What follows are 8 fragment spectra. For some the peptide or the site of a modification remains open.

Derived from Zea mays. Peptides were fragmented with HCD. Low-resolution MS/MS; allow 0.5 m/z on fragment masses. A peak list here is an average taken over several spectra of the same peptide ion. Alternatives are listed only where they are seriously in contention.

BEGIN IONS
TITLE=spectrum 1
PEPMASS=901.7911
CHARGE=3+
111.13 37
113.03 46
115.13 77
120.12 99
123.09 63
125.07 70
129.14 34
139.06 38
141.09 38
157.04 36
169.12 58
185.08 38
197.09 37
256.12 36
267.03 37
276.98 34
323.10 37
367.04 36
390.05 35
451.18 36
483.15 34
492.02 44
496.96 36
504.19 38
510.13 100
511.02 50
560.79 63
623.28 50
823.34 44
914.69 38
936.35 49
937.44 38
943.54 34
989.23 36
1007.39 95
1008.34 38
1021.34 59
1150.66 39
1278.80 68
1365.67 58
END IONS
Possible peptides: {"ALAM[Oxidation]FGSEIAIAFSGAEDVALIEYAK": 0.90}
Monoisotopic mass: 2702.3513 Da
Explained intensity: 39%
Bonds covered: 9 of 25
What each peak is:
  120.12 F immonium
  157.04 a2+
  185.08 b2+
  256.12 b3+
  510.13 y4+
  623.28 y5+
  823.34 b8+
  936.35 b9+
  1007.39 b10+
  1008.34 b10+ isotope
  1150.66 y10+
  1278.80 y12+ or b25++
  1365.67 y13+

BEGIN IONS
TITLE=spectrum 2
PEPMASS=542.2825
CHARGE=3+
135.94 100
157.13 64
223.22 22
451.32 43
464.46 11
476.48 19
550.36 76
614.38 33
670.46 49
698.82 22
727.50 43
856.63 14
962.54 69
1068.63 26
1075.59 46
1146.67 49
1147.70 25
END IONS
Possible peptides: {"DLLHAIEYLHSEGK": 0.90}
Monoisotopic mass: 1623.8257 Da
Explained intensity: 71%
Bonds covered: 6 of 13
What each peak is:
  135.94 Y immonium
  451.32 a4+
  550.36 b5+
  670.46 y6+
  698.82 y12++
  962.54 y8+
  1068.63 b9+
  1075.59 y9+
  1146.67 y10+
  1147.70 y10+ isotope

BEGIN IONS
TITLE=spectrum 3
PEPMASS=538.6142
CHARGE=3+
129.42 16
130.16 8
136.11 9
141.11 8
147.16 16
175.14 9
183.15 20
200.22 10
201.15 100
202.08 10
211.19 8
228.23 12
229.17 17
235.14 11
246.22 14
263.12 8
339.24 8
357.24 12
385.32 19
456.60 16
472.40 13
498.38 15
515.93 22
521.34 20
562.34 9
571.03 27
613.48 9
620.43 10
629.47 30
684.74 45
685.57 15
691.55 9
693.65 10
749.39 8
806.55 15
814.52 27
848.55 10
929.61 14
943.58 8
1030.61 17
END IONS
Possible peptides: {"DLQVQSHDAVFQVK": 0.99}
Monoisotopic mass: 1612.8209 Da
Explained intensity: 63%
Bonds covered: 10 of 13
What each peak is:
  130.16 y1-NH3+
  147.16 y1+
  201.15 a2+
  211.19 b2-H2O+
  228.23 y2-H2O+
  229.17 b2+
  246.22 y2+
  339.24 b3-H2O+
  357.24 b3+
  472.40 y8++
  515.93 y9++
  521.34 y4+
  571.03 y10-H2O++
  620.43 y5+
  629.47 y11++
  684.74 b12++
  691.55 y6+
  693.65 y12++
  806.55 y7+
  943.58 y8+
  1030.61 y9+

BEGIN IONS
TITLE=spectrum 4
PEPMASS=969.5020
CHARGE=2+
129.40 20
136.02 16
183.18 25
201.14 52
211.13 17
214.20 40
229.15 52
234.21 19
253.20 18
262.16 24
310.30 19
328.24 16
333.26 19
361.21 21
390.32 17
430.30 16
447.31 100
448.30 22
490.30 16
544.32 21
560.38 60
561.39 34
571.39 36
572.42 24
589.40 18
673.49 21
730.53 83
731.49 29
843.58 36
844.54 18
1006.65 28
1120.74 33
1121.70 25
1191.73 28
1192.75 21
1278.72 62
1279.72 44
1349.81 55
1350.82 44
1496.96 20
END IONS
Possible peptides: {"EVVNFASANYLGLIGNEK": 0.99}
Monoisotopic mass: 1936.9894 Da
Explained intensity: 78%
Bonds covered: 14 of 17
What each peak is:
  136.02 Y immonium
  201.14 a2+
  211.13 b2-H2O+
  229.15 b2+
  310.30 b3-H2O+
  328.24 b3+
  390.32 y3+
  430.30 y4-NH3+
  447.31 y4+
  448.30 y4+ isotope
  560.38 y5+
  571.39 b5-H2O+
  589.40 b5+
  673.49 y6+
  730.53 y7+
  731.49 y7+ isotope
  843.58 y8+
  844.54 y8+ isotope
  1006.65 y9+
  1120.74 y10+
  1121.70 y10+ isotope
  1191.73 y11+
  1192.75 y11+ isotope
  1278.72 y12+
  1279.72 y12+ isotope
  1349.81 y13+
  1350.82 y13+ isotope
  1496.96 y14+

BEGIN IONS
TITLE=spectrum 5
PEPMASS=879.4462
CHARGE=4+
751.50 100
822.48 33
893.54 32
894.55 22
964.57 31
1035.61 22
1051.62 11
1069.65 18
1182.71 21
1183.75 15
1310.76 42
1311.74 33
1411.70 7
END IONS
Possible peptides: {"APTPRPPPPASLQPES[Phospho]PGVFFSAAAAAAPLGTAHR": 0.80, "APTPRPPPPASLQPESPGVFFS[Phospho]AAAAAAPLGTAHR": 0.10}
These differ only in where the modification sits.
What each peak is (top candidate):
  751.50 y7+
  822.48 y8+
  893.54 y9+
  964.57 y10+
  1035.61 y11+
  1051.62 b11-H2O+
  1069.65 b11+
  1182.71 b12+
  1183.75 b12+ isotope
  1310.76 b13+
  1411.70 y15+

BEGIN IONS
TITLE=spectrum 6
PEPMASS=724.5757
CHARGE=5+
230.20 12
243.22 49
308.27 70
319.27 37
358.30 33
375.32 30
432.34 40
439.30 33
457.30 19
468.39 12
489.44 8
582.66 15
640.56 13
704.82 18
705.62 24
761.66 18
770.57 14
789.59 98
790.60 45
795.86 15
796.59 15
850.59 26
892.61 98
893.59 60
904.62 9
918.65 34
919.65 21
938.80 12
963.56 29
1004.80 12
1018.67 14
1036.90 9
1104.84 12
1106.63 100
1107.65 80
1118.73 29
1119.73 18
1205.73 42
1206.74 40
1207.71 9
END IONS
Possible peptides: {"AHVSVNDSGYHQLISHWLFTHATVEPFIIATK": 0.90}
Monoisotopic mass: 3617.8419 Da
Explained intensity: 38%
Bonds covered: 10 of 31
What each peak is:
  230.20 y2-H2O+
  308.27 b3+
  319.27 y3+
  432.34 y4+
  582.66 b16+++
  704.82 b13++
  761.66 b14++
  789.59 y7+
  790.60 y7+ isotope
  918.65 y8+
  919.65 y8+ isotope
  1004.80 y26+++
  1104.84 y29+++
  1118.73 y10+
  1119.73 y10+ isotope

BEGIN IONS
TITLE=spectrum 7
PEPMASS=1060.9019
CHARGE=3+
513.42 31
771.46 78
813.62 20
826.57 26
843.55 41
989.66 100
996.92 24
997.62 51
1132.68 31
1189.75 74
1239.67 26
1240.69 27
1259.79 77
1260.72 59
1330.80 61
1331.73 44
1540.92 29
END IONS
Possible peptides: {"AAEALGVGPVHLVLHDSALAAGAAFASANPGAVR": 0.60}
What each peak is:
  513.42 b6+
  771.46 y8+
  989.66 y10+
  996.92 b21++ or b33-H2O+++
  1259.79 y14+
  1260.72 y14+ isotope
  1330.80 y15+
  1331.73 y15+ isotope

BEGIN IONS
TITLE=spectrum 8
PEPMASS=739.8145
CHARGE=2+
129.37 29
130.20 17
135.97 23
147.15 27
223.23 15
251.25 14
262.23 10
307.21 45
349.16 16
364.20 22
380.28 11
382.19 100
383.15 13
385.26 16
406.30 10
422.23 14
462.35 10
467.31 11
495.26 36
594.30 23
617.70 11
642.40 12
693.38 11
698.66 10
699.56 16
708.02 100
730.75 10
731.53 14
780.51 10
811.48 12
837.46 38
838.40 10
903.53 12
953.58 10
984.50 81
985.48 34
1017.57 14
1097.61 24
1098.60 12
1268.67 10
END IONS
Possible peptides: {"DEHIFGSVGDDC[Carbamidomethyl]K": 0.99}
Monoisotopic mass: 1477.6144 Da
Explained intensity: 58%
Bonds covered: 9 of 12
What each peak is:
  147.15 y1+
  307.21 y2+
  364.20 b3-H2O+
  382.19 b3+
  383.15 b3+ isotope
  422.23 y3+
  467.31 a4+
  495.26 b4+
  594.30 y5+
  642.40 b5+
  693.38 y6+
  730.75 parent-H2O++
  780.51 y7+
  837.46 y8+
  838.40 y8+ isotope
  984.50 y9+
  985.48 y9+ isotope
  1097.61 y10+
  1098.60 y10+ isotope